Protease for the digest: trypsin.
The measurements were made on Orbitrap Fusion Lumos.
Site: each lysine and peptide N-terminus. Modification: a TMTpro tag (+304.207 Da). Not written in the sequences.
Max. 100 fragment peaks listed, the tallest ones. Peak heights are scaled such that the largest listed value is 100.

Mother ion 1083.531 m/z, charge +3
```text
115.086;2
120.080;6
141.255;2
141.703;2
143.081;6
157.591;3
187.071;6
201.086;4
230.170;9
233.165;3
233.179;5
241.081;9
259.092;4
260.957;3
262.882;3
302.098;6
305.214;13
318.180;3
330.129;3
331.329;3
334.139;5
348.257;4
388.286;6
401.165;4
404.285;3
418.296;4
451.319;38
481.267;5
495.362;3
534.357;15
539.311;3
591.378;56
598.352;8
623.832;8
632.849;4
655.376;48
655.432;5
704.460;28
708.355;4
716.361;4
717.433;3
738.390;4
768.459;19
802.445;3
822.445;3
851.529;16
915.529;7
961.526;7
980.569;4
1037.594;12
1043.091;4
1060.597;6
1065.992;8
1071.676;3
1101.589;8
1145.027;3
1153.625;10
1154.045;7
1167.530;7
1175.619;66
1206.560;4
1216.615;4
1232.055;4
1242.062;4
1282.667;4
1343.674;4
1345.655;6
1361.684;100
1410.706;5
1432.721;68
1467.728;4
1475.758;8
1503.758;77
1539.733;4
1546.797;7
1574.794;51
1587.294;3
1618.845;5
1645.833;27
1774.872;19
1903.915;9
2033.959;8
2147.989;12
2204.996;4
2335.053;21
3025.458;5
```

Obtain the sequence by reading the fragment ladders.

For precursor m/z 1083.531 and charge 3+: neutral mass 3247.571 Da.

y ions: C-terminus first, starting mass water plus a proton (19.018):
y1 451.319: +432.301 = K(+304.21)
y2 598.352: +147.033 = M(+15.99)
y3 655.376: +57.024 = G
y4 768.459: +113.083 = L/I
y5 915.529: +147.070 = F
y(n) 1101.589: +186.060 = a gap consistent with W, or A + D, or E + G
y(n) 1216.615: +115.026 = D
y(n) 1345.655: +129.040 = E
Subtracting the last y ion from MH+: 1902.92 = an unresolved gap

b ladder, starting at 1.007 for a proton, read from the N-terminus:
b1 418.296: +417.289 = L/I with the terminal +304.21
b(n) 961.526: +543.230 = an unresolved gap
b(n) 1060.597: +99.071 = V
b(n) 1175.619: +115.022 = D
b(n) 1361.684: +186.065 = a gap consistent with W, or A + D, or E + G
b(n) 1432.721: +71.037 = A
b(n) 1503.758: +71.037 = A
b(n) 1574.794: +71.036 = A
b(n) 1645.833: +71.039 = A
b(n) 1774.872: +129.039 = E
b(n) 1903.915: +129.043 = E
b(n) 2147.989: +244.074 = a gap consistent with D + E, or M(+15.99) + P
b(n) 2204.996: +57.007 = G

Joining the ladders at b 2204.996 and y 915.529: 129.06 = E

That gives L{543.230}VD{186.065}AAAAEEEDGEFLGM[Oxidation]K; these steps do not settle the rest. Read L as L or I.

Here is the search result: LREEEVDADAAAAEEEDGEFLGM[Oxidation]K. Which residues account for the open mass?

- REEE: calculated 543.229, observed 543.230
- AD: calculated 186.064, observed 186.065
Peptide mass: 3247.569 Da (calculated).

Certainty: 99%
Assignments: int(AA-CO) = 115.09, imm F = 120.08, int(AA) = 143.08, int(DA) = 187.07, int(AE) = 201.09, int(EE-H2O) = 241.08, int(EE) = 259.09, int(DAD) = 302.10, whole tag = 305.21, int(FLG) = 318.18, int(AEE) = 330.13, int(GEF) = 334.14, int(VDAD) = 401.17, b1 = 418.30, y1 = 451.32, b5^2 = 481.27, y2-CH4SO = 534.36, y3-CH4SO = 591.38, y2 = 598.35, b8^2 = 623.83, y3 = 655.38, y4-CH4SO = 704.46, b10-NH3^2 = 708.36, y4 = 768.46, y5-CH4SO = 851.53, y5 = 915.53, b5 = 961.53, y6-CH4SO = 980.57, y7-CH4SO = 1037.59, b6 = 1060.60, b17-NH3^2 = 1065.99, y7 = 1101.59, b19^2 = 1167.53, b7 = 1175.62, y8 = 1216.62, b20-H2O^2 = 1232.06, b9-H2O = 1343.67, y9 = 1345.66, b9 = 1361.68, y10-CH4SO = 1410.71, b10 = 1432.72, a11 = 1475.76, b11 = 1503.76, a12 = 1546.80, b12 = 1574.79, b13 = 1645.83, b14 = 1774.87, b15 = 1903.92, b17 = 2147.99, b18 = 2205.00